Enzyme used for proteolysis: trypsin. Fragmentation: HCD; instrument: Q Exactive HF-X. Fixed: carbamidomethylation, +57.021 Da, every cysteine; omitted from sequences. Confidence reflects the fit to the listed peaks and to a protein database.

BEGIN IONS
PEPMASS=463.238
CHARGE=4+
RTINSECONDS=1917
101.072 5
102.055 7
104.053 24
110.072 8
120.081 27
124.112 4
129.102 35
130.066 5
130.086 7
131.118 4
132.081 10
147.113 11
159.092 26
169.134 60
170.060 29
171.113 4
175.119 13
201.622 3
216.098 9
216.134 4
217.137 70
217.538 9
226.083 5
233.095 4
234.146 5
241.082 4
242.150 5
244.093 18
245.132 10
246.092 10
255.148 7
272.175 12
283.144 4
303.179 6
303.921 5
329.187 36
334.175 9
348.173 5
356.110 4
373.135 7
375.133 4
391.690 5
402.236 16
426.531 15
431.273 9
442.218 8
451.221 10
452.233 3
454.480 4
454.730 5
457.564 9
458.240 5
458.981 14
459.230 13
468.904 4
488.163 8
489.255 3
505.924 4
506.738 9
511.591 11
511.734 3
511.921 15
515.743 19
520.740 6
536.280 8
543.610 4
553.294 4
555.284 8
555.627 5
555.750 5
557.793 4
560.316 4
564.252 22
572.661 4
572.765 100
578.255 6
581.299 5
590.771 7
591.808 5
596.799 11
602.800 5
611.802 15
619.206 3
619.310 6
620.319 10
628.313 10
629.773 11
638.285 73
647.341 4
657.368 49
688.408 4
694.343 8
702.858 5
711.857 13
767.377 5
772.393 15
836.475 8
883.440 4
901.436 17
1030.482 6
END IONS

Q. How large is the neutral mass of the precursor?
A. Multiplying (m/z − 1.00728) by 4 gives a neutral mass of 1848.923 Da.

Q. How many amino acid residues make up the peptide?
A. Number of residues: 17.

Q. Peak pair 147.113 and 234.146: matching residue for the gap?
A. The distance between the peaks is 87.033, which fits the residue mass of serine (S), 87.032.

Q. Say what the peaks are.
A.
m/z 147.113: y1
m/z 234.146: y2
m/z 402.236: y4
m/z 201.622: y4^2
m/z 688.408: y7
m/z 489.255: y10^2
m/z 553.294: y11^2
m/z 647.341: y13^2
m/z 711.857: y14^2
m/z 555.284: y16^3
m/z 129.102: y1-H2O
m/z 130.086: y1-NH3
m/z 216.134: y2-H2O
m/z 702.858: y14-H2O^2
m/z 767.377: y15-NH3^2
m/z 572.765: b10-H2O^2
m/z 272.175: a2
m/z 458.981: parent-NH3^4
m/z 101.072: immonium Q
m/z 102.055: immonium E
m/z 159.092: immonium W
m/z 459.230: parent-NH3^4 isotope

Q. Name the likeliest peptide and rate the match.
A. WLQETSKDSSGTKPASK (high, 99%)
Another precursor seems to contribute: IMNEEDPEKQR/3 at m/z 463.55, with y1 175.119, b2 245.132, y2 303.179, y3 431.273, y4 560.316, y5 657.368, y6 772.393, y7 901.436, y8 1030.482